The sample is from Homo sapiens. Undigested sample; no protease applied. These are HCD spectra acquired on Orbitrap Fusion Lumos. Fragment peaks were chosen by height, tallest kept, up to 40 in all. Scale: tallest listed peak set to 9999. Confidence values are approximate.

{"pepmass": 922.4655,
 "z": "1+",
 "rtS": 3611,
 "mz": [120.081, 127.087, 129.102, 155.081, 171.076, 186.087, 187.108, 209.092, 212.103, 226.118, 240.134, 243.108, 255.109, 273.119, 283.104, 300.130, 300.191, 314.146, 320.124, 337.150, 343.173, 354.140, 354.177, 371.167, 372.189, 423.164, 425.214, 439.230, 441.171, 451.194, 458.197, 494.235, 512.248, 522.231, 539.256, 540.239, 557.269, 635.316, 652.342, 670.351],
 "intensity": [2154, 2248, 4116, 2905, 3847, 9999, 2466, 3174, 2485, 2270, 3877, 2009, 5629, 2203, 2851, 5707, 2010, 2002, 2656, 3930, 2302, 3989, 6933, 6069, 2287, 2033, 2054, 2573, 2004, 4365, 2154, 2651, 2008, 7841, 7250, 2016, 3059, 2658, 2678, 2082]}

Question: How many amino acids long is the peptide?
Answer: 9 amino acid residues.

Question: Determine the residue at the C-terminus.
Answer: Y (tyrosine).

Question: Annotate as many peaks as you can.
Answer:
186.087  b2
255.109  NAS-H2O internal
273.119  NAS internal
300.130  b3
300.191  SVL internal
314.146  QNA internal
343.173  a4
354.140  b4-NH3
371.167  b4
372.189  NASV internal
441.171  b5-NH3
458.197  b5
539.256  b6-H2O
540.239  b6-NH3
557.269  b6
652.342  b7-H2O
670.351  b7

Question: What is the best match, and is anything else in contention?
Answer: GQNASVLAY [99%]

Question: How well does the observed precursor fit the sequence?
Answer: Against the calculated m/z of 922.4629, the error is +2.8 ppm.

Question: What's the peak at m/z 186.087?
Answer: That's b2 at m/z 186.087, in other words the first 2 residues (GQ), charge 1+.